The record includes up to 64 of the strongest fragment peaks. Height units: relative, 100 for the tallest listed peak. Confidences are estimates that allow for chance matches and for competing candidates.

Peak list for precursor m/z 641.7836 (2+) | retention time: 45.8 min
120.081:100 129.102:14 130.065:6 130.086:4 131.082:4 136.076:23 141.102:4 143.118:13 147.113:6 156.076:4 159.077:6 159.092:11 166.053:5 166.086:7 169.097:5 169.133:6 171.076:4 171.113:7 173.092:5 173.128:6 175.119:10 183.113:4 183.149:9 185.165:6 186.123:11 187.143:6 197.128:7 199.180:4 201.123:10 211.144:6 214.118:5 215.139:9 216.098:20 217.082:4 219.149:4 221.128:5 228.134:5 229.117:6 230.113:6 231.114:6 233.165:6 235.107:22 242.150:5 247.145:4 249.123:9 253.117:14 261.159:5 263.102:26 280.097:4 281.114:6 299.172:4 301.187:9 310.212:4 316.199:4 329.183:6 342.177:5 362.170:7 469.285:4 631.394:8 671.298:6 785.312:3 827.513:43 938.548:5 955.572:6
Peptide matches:
- NVQAEEMVEFS, probability 0.55
- another sequence or form, probability 0.45
Measured neutral mass: 1281.553 Da
Assigned peaks: 120.081 = F immonium, 186.123 = a_2, 214.118 = b_2, 235.107 = y_2-H2O, 253.117 = y_2, 299.172 = int(VQA), 342.177 = b_3, 671.298 = b_6, 785.312 = b_7-NH3

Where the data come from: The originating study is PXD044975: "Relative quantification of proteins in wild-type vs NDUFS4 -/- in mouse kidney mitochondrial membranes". Sampled organism(s): Mus musculus. The proteins had been digested by trypsin. Note that the data were acquired on Q Exactive HF with HCD fragmentation.